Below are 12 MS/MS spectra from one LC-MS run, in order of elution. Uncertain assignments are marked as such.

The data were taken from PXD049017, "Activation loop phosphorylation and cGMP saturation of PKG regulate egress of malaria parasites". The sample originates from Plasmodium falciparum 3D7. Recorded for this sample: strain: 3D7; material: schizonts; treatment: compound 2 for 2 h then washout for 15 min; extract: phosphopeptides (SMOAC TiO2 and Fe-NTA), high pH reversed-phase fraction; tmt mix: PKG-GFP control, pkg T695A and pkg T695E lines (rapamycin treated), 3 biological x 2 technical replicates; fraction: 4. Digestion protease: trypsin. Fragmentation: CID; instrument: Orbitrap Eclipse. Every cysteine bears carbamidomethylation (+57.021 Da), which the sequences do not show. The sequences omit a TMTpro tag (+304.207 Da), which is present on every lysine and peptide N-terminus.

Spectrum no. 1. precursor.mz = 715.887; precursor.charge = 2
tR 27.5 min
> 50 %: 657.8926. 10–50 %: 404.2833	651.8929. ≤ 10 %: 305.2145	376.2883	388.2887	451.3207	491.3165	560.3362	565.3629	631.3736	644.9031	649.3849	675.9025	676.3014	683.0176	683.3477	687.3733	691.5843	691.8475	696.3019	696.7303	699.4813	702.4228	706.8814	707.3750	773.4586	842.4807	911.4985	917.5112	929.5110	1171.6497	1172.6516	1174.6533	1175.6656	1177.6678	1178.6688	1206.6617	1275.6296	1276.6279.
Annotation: 305.21 intact tag; 376.29 a1; 404.28 b1; 451.32 y1; 491.32 b2; 560.34 b3-H3PO4; 565.36 y2; 631.37 b4-H3PO4; 702.42 y3; 706.88 prec-H2O++; 707.38 prec-NH3++; 773.46 y4; 842.48 y5-H3PO4; 929.51 y6-H3PO4
Putative peptide: VSS(+79.97)AHNK - 0.99
Cleavages seen: 6 of 6
Species: Plasmodium falciparum
Order not fixed by the main ion series: none

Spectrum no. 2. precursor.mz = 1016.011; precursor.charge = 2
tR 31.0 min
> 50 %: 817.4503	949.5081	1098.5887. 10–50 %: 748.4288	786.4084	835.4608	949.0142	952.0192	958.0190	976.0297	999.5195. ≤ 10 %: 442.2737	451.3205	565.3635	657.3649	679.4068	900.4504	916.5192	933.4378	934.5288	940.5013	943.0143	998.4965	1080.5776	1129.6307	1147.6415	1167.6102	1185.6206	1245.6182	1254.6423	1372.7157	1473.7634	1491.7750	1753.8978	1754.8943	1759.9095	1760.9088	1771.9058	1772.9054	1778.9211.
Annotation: 442.27 b1; 451.32 y1; 565.36 y2; 657.36 b3; 679.41 y3; 748.43 y4-H3PO4; 786.41 b4; 835.46 y5-H3PO4; 900.45 b5; 933.44 y5; 934.53 y6-H3PO4; 999.52 b6; 1080.58 b7-H2O; 1098.59 b7; 1147.64 y8-H3PO4; 1167.61 b8-H2O; 1185.62 b8; 1245.62 y8; 1254.64 b9-H3PO4; 1491.78 y11-H3PO4
Putative peptide: HTNENVVSS(+79.97)NNK - 0.99
Cleavages seen: 10 of 11
Species: Plasmodium falciparum
Order not fixed by the main ion series: T2-N3

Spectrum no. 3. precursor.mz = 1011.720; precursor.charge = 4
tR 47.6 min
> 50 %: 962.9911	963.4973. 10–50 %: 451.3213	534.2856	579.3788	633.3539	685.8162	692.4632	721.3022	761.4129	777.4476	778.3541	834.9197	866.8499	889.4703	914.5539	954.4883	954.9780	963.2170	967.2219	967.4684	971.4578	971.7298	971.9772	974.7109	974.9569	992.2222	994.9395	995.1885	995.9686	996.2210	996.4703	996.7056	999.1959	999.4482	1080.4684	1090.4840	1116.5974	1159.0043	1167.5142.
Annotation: 451.32 y1; 534.29 b2; 579.38 y2; 633.35 b3; 692.46 y3; 761.41 b4; 889.47 b5; 1116.60 b7
Putative peptide: NDVQQINNS(+79.97)QNNNDNYVHQM(+15.99)TNDHNIQK - 0.55 or NDVQQINNSQNNNDNYVHQM(+15.99)T(+79.97)NDHNIQK - 0.25 or NDVQQINNSQNNNDNY(+79.97)VHQM(+15.99)TNDHNIQK - 0.10
The doubt is over which residue is modified.
Species: Plasmodium falciparum

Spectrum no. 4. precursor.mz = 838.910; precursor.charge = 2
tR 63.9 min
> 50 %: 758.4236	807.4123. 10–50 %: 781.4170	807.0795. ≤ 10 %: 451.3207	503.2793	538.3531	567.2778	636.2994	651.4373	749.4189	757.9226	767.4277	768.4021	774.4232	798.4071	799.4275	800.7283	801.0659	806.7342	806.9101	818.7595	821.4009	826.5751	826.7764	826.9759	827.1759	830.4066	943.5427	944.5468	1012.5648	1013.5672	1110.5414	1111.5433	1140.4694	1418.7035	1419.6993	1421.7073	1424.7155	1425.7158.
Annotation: 451.32 y1; 503.28 b2-CH4SO; 538.35 y2; 567.28 b2; 636.30 b3-H3PO4; 651.44 y3; 806.91 prec-CH4SO++; 943.54 y5; 1012.56 y6-H3PO4; 1110.54 y6
Putative peptide: M(+15.99)DS(+79.97)YEISK - 0.90
Cleavages seen: 5 of 7
Species: Plasmodium falciparum
Order not fixed by the main ion series: M1-D2, Y4-E5

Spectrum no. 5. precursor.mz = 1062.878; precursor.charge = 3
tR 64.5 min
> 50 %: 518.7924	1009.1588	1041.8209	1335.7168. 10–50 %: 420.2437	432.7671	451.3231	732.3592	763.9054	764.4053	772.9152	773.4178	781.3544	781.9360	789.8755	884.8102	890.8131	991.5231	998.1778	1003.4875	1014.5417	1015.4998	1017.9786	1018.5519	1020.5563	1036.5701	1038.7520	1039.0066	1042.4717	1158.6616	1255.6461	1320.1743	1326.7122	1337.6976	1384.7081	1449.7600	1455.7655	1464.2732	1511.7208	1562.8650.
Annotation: 420.24 b1; 451.32 y1; 763.91 b12-H3PO4++; 764.41 b12-H3PO4++ M+1; 773.42 y7-NH3++; 781.94 y7++; 1158.66 b8; 1320.17 y16++; 1562.87 y7
Putative peptide: DGAIINNRPS(+79.97)SDEEYKEEK - 0.50 or DGAIINNRPSS(+79.97)DEEYKEEK - 0.40
The doubt is over which residue is modified.
Species: Plasmodium falciparum

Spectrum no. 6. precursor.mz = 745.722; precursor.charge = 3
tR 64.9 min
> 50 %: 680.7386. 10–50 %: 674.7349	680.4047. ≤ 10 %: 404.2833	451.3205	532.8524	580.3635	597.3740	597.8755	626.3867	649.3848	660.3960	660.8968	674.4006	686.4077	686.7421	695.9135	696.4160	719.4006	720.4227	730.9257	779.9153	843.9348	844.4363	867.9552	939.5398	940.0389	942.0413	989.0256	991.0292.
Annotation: 404.28 b1; 451.32 y1; 532.85 b4++; 580.36 y2; 597.37 b5++; 597.88 b5++ M+1; 649.38 y3-H3PO4; 660.40 b7-H3PO4++; 660.90 b7-H3PO4++ M+1; 695.91 b8-H3PO4++; 696.42 b8-H3PO4++ M+1; 720.42 y4-H3PO4; 843.93 b10-H3PO4++; 844.44 b10-H3PO4++ M+1
Putative peptide: VVKEEGS(+79.97)AS(+79.97)EK - 0.90
Cleavages seen: 5 of 10
Species: Plasmodium falciparum
Order not fixed by the main ion series: V2-E4, G6-S9

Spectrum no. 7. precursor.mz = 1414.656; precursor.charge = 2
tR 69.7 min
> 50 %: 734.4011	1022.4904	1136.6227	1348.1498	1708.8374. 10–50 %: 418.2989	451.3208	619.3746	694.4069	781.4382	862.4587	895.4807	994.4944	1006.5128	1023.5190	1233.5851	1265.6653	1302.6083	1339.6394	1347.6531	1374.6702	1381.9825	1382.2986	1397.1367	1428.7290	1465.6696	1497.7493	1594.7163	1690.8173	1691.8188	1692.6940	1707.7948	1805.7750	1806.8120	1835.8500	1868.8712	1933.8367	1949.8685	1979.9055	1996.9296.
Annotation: 418.30 b1; 451.32 y1; 619.37 b3; 694.41 y3; 734.40 b4; 781.44 y4; 862.46 b5; 895.48 y5; 994.49 a6; 1006.51 y6-NH3; 1022.49 b6; 1136.62 y7; 1233.59 b8; 1265.67 y8; 1302.61 b9-H3PO4; 1428.73 y9; 1465.67 b10-H3PO4; 1497.75 y10-H3PO4; 1594.72 b11-H3PO4; 1692.69 b11; 1707.79 b12-H3PO4; 1708.84 y12-H3PO4; 1805.78 b12; 1806.81 y12; 1835.85 b13-H3PO4; 1868.87 y13-H3PO4; 1933.84 b13; 1996.93 y14-H3PO4
Putative peptide: ISNDQCPNS(+79.97)YELQNSNEK - 0.99
Cleavages seen: 14 of 17
Species: Plasmodium falciparum
Order not fixed by the main ion series: S2-N3, P7-N8, N16-E17

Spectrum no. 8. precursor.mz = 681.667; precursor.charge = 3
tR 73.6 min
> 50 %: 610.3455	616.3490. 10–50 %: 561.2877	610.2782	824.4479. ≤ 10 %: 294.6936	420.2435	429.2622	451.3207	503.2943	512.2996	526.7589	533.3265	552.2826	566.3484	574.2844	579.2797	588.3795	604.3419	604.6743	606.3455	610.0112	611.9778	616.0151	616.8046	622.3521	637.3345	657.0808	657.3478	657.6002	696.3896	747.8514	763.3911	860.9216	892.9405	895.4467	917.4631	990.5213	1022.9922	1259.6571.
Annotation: 294.69 y2++; 420.24 b1; 429.26 y5-H3PO4++; 451.32 y1; 533.33 b2; 561.29 y7-H3PO4++; 588.38 y2; 610.28 y7++; 696.39 b3; 747.85 b10-H3PO4++; 763.39 y10-H3PO4++; 824.45 b4; 990.52 b6-H3PO4
Putative peptide: DIYQPS(+79.97)SS(+79.97)LHK - 0.55 or DIYQPS(+79.97)S(+79.97)SLHK - 0.40
The doubt is over which residue is modified.
Species: Plasmodium falciparum

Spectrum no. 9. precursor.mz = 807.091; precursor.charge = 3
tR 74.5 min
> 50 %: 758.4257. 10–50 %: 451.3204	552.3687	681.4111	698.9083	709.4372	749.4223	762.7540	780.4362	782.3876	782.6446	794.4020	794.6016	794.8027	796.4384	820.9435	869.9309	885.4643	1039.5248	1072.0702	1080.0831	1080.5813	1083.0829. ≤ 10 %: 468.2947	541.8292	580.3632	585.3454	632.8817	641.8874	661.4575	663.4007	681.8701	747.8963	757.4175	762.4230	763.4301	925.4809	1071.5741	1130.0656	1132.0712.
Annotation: 451.32 y1; 468.29 b3-H3PO4++; 541.83 b4-H3PO4++; 552.37 y2; 585.35 b5-H3PO4++; 641.89 b6-H3PO4++; 663.40 y3-H2O; 681.41 y3; 681.87 b6-H2O++; 698.91 b7-H3PO4++; 747.90 b7++; 763.43 b8-H3PO4++; 796.44 y4; 820.94 b9-H3PO4++; 869.93 b9++; 885.46 b10-H3PO4++; 925.48 y5; 1039.52 y6
Putative peptide: KES(+79.97)FSINEDETK - 0.98
Cleavages seen: 6 of 11
Species: Plasmodium falciparum
Order not fixed by the main ion series: K1-I6

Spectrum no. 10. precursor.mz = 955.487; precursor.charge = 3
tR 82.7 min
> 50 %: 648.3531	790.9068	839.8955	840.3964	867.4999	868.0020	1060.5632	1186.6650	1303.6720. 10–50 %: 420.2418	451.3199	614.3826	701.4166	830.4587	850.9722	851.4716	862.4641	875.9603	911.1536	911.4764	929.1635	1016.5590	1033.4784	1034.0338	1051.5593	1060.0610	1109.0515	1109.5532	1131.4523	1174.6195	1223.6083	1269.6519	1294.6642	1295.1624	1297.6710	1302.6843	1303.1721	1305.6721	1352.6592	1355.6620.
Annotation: 420.24 b1; 451.32 y1; 614.38 y2; 648.35 b3; 701.42 y3; 790.91 b9-H3PO4++; 830.46 y4; 839.90 b9++; 840.40 b9++ M+1; 867.50 y10++; 868.00 y10++ M+1; 875.96 b11-H3PO4++; 1016.56 y6; 1033.48 b7-H3PO4; 1060.06 y14-H3PO4++; 1060.56 y14-H3PO4++ M+1; 1109.05 y14++; 1109.55 y14++ M+1; 1131.45 b7; 1186.67 y8
Putative peptide: DLDS(+79.97)NSDKDGIVSESYK - 0.75 or DLDSNS(+79.97)DKDGIVSESYK - 0.25
The doubt is over which residue is modified.
Species: Plasmodium falciparum

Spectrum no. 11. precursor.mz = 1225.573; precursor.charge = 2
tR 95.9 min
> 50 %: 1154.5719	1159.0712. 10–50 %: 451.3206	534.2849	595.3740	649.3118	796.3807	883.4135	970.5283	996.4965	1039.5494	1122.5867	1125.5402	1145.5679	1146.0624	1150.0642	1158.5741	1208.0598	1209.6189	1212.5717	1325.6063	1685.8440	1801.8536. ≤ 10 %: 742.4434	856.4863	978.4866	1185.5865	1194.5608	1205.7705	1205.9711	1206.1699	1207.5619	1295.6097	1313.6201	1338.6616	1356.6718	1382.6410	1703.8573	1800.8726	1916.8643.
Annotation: 451.32 y1; 534.28 b2; 595.37 y3; 649.31 b3; 742.44 y4; 796.38 b4; 856.49 y5; 883.41 b5; 970.53 y6; 978.49 b6-H2O; 996.50 b6; 1039.55 y7-H3PO4; 1125.54 b7; 1194.56 b8-H2O; 1212.57 b8; 1295.61 b9-H2O; 1313.62 b9; 1325.61 y9; 1356.67 y10-H3PO4; 1382.64 b10-H3PO4; 1703.86 y13-H3PO4; 1916.86 y14
Putative peptide: NDDFSLESTS(+79.97)NNFGSK - 0.99
Cleavages seen: 13 of 15
Species: Plasmodium falciparum
Order not fixed by the main ion series: N1-D2, G14-S15

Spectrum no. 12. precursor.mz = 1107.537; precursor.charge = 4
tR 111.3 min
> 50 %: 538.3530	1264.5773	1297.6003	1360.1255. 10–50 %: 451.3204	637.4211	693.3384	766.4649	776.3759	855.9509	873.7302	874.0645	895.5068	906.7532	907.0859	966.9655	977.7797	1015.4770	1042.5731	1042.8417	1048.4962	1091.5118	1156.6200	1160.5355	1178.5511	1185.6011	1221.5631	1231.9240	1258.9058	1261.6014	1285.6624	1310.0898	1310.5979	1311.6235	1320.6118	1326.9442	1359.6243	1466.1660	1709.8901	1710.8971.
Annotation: 451.32 y1; 538.35 y2; 637.42 y3; 693.34 b4; 766.46 y4; 776.38 b5-H3PO4; 873.73 b17+++; 874.06 b17+++ M+1; 895.51 y5; 906.75 b18+++; 907.09 b18+++ M+1; 966.97 b11++; 1042.57 y6; 1156.62 y7; 1285.66 y8; 1310.09 b17++; 1310.60 b17++ M+1; 1359.62 b18++; 1360.13 b18++ M+1; 1709.89 y12; 1710.90 y12 M+1
Putative peptide: ESGDT(+79.97)PKREEDEQEANDVPDLVENFEEVSK - 0.90
Cleavages seen: 12 of 29
Species: Plasmodium falciparum
Order not fixed by the main ion series: E1-D4, T5-D11, E12-D17, P19-V22